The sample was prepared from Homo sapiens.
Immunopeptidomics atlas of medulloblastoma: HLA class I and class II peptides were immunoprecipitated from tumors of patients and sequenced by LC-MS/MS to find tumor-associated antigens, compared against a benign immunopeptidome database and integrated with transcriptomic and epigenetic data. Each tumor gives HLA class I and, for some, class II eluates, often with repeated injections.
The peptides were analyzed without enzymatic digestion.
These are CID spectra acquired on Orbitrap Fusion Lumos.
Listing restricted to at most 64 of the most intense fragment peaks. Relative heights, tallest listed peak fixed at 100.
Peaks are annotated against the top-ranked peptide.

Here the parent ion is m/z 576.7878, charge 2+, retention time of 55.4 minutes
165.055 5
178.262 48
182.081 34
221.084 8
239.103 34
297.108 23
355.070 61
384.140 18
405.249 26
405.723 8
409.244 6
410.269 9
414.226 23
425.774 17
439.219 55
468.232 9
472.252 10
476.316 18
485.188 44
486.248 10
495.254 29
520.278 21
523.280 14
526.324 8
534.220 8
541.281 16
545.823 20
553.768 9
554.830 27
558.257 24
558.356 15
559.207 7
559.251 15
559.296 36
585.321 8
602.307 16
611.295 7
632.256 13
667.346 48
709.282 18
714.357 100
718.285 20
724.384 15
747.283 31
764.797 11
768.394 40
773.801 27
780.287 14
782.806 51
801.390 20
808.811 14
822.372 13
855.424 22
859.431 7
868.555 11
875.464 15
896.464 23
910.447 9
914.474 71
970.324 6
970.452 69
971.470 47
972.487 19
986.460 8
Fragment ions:
y1: 182.081
y2: 239.103
y4: 439.219
b9 2+: 486.248
y5-H2O: 520.278
b6: 714.357
b7: 801.390
y8: 875.464
b8-H2O: 896.464
b8: 914.474
Likeliest peptide: NYSHLVSLGY
Confidence in the match: 0.99
Elemental formula: C53H77N13O16; Error: -0.1 ppm; Intensity explained: 26%; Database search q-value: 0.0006; Protein: Zinc finger protein 90 homolog (ZFP90, Q8TF47); Protein positions: 46-55; Organism: Homo sapiens; Measured neutral mass: 1151.561 Da; Order taken from the database: N1-Y2, S3-V6